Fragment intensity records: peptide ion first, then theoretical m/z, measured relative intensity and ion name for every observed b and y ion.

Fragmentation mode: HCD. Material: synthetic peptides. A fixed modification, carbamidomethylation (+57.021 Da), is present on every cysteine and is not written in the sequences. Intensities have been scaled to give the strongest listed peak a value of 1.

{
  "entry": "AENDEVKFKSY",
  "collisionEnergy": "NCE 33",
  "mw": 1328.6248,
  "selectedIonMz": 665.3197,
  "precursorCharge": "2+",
  "peak_list": [[182.081,0.59,"y1"],[201.087,1.00,"b2"],[269.113,0.76,"y2"],[315.130,0.16,"b3"],[386.224,0.02,"y6^2+"],[397.208,0.41,"y3"],[430.157,0.23,"b4"],[450.745,0.02,"y7^2+"],[508.258,0.09,"y8^2+"],[544.277,0.31,"y4"],[559.199,0.17,"b5"],[565.280,0.23,"y9^2+"],[574.783,0.12,"b10^2+"],[629.801,0.07,"y10^2+"],[658.268,0.08,"b6"],[672.372,0.45,"y5"],[771.440,0.22,"y6"],[786.363,0.02,"b7"],[900.483,0.11,"y7"],[933.431,0.14,"b8"],[1015.509,0.11,"y8"],[1061.526,0.04,"b9"],[1129.552,0.16,"y9"],[1148.558,0.01,"b10"]]
}

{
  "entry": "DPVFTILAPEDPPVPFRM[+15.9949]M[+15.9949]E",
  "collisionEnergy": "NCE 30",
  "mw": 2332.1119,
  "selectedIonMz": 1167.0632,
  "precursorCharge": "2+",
  "peak_list": [[213.087,0.08,"b2"],[312.155,0.41,"b3"],[442.131,0.01,"y3"],[459.224,0.33,"b4"],[560.271,0.52,"b5"],[598.232,0.03,"y4"],[673.356,0.44,"b6"],[738.828,0.07,"y12^2+"],[774.347,0.03,"y13^2+"],[786.440,0.63,"b7"],[842.354,0.44,"y6"],[857.477,0.62,"b8"],[1038.475,0.03,"y8"],[1135.527,1.00,"y9"],[1250.554,0.03,"y10"],[1476.650,0.21,"y12"],[1547.687,0.03,"y13"]]
}

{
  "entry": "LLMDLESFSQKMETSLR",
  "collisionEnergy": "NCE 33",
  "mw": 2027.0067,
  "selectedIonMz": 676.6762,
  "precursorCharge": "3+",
  "peak_list": [[175.119,0.12,"y1"],[227.175,0.48,"b2"],[288.203,0.01,"y2"],[358.216,0.01,"b3"],[375.235,0.06,"y3"],[432.734,0.02,"y7^2+"],[473.243,0.06,"b4"],[476.283,0.15,"y4"],[540.279,0.08,"y9^2+"],[605.325,0.18,"y5"],[613.814,0.09,"y10^2+"],[657.330,0.35,"y11^2+"],[721.851,0.31,"y12^2+"],[736.366,0.40,"y6"],[778.393,0.39,"y13^2+"],[827.397,0.05,"b14^2+"],[835.906,0.55,"y14^2+"],[864.461,0.22,"y7"],[901.427,1.00,"y15^2+"],[949.470,0.03,"b8"],[957.969,0.19,"y16^2+"],[992.519,0.13,"y8"],[1079.551,0.36,"y9"],[1226.620,0.13,"y10"],[1313.652,0.21,"y11"],[1442.694,0.06,"y12"]]
}

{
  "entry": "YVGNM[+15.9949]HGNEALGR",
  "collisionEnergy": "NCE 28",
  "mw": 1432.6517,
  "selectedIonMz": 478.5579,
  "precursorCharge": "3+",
  "peak_list": [[232.140,0.03,"y2"],[263.139,0.09,"b2"],[345.224,0.03,"y3"],[416.262,0.03,"y4"],[427.217,0.06,"y8^2+"],[500.735,0.05,"y9^2+"],[557.757,0.03,"y10^2+"],[586.267,1.00,"y11^2+"],[635.802,0.21,"y12^2+"],[659.347,0.02,"y6"],[716.369,0.09,"y7"],[853.427,0.05,"y8"]]
}

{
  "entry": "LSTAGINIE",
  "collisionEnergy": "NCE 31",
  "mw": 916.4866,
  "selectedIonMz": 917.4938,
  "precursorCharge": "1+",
  "peak_list": [[148.060,0.12,"y1"],[201.123,0.11,"b2"],[261.145,0.30,"y2"],[373.208,0.12,"b4"],[375.187,0.26,"y3"],[430.230,1.00,"b5"],[488.271,0.11,"y4"],[543.314,0.36,"b6"],[616.330,0.09,"y6"],[657.357,0.67,"b7"],[717.378,0.16,"y7"],[770.441,0.44,"b8"]]
}

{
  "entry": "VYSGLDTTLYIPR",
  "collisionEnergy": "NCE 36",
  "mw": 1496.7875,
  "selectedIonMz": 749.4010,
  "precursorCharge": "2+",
  "peak_list": [[175.119,0.24,"y1"],[263.139,0.44,"b2"],[272.172,0.86,"y2"],[350.171,0.08,"b3"],[385.256,0.30,"y3"],[407.193,0.03,"b4"],[520.277,0.02,"b5"],[548.319,0.43,"y4"],[635.304,0.02,"b6"],[661.403,0.29,"y5"],[762.451,0.37,"y6"],[863.499,0.79,"y7"],[978.525,0.81,"y8"],[1091.609,0.16,"y9"],[1148.631,0.39,"y10"],[1235.663,1.00,"y11"],[1398.726,0.07,"y12"]]
}

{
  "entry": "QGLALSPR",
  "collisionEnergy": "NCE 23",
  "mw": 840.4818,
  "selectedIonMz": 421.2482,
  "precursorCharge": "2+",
  "peak_list": [[175.119,0.03,"y1"],[186.087,0.12,"b2"],[272.172,0.23,"y2"],[299.171,0.19,"b3"],[328.708,0.06,"y6^2+"],[359.204,1.00,"y3"],[370.208,0.06,"b4"],[472.288,0.65,"y4"],[543.325,0.64,"y5"],[656.409,0.21,"y6"],[713.430,0.14,"y7"]]
}

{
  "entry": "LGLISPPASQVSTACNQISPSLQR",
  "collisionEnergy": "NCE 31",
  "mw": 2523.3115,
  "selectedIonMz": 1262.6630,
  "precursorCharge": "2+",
  "peak_list": [[171.113,0.03,"b2"],[175.119,0.05,"y1"],[284.197,0.15,"b3"],[303.178,0.04,"y2"],[416.262,0.03,"y3"],[484.313,0.03,"b5"],[600.346,0.28,"y5"],[687.378,0.31,"y6"],[749.456,0.03,"b8"],[800.462,0.07,"y7"],[836.488,0.03,"b9"],[928.521,0.04,"y8"],[972.484,0.04,"y18^2+"],[1021.010,1.00,"y19^2+"],[1042.564,0.04,"y9"],[1063.615,0.03,"b11"],[1064.526,0.04,"y20^2+"],[1202.595,0.09,"y10"],[1273.632,0.07,"y11"],[1374.679,0.07,"y12"],[1461.711,0.17,"y13"],[1560.780,0.08,"y14"],[1688.839,0.04,"y15"],[1775.870,0.05,"y16"],[1846.908,0.01,"y17"],[1943.960,0.07,"y18"]]
}

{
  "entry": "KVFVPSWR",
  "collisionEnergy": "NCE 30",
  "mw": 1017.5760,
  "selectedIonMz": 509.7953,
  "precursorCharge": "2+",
  "peak_list": [[175.119,0.04,"y1"],[228.171,0.12,"b2"],[273.145,0.02,"y4^2+"],[375.239,0.05,"b3"],[448.230,0.02,"y3"],[474.307,0.10,"b4"],[545.283,0.64,"y4"],[644.352,0.18,"y5"],[791.420,1.00,"y6"],[890.488,0.37,"y7"]]
}